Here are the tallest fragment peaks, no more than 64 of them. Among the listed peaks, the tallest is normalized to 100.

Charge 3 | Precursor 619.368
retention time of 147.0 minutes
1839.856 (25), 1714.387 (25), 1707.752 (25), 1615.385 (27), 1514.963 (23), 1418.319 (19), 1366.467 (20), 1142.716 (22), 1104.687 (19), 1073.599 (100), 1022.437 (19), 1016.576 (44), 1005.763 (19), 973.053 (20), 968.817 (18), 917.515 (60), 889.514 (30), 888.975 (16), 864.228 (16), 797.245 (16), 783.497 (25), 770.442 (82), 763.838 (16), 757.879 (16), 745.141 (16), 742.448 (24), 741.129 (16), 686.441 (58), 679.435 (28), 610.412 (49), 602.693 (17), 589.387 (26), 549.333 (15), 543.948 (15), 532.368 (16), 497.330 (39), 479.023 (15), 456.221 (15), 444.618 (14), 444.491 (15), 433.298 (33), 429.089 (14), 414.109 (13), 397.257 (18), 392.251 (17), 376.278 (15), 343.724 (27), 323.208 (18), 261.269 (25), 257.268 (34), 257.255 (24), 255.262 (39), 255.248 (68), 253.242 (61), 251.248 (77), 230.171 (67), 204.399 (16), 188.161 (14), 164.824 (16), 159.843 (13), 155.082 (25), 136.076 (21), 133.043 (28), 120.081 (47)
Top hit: (+229.16)-GPILC(+57.02)FVGPPGVGK(+229.16) (confidence 99%)
PTMs: a TMT 6/10/11-plex tag on the N-terminus, carbamidomethylation on C5 and a TMT 6/10/11-plex tag on K14
Calculated monoisotopic mass: 1855.0796 Da
Explained intensity: 44%
Cleavages seen: 11 of 13
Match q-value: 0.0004
Species: Cyprinodon variegatus
Fragment assignments: 376.278 is y1, 433.298 is y2, 532.368 is y3, 589.387 is y4, 686.441 is y5, 343.724 is y5(2+), 783.497 is y6, 392.251 is y6(2+), 497.330 is b3, 610.412 is b4, 770.442 is b5, 917.515 is b6, 1016.576 is b7, 1073.599 is b8, 742.448 is a5, 889.514 is a6, 120.081 is imm(F), 133.043 is imm(C(cam)), 230.171 is tag ion

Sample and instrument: Material from Cyprinodon variegatus was analysed. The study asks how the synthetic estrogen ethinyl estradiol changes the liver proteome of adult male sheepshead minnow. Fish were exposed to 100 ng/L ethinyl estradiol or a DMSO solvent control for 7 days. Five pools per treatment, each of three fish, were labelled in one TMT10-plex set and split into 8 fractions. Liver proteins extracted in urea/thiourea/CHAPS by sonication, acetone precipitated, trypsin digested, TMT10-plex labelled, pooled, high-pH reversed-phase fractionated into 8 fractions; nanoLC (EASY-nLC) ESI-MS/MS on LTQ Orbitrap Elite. Conditions of this sample: run type: fraction series; material: liver; sex: male; TMT mix: 5 ethinyl estradiol 100 ng/L pools and 5 solvent control (DMSO) pools; time: 7 days exposure. Digestion: trypsin. Instrument = LTQ Orbitrap Elite.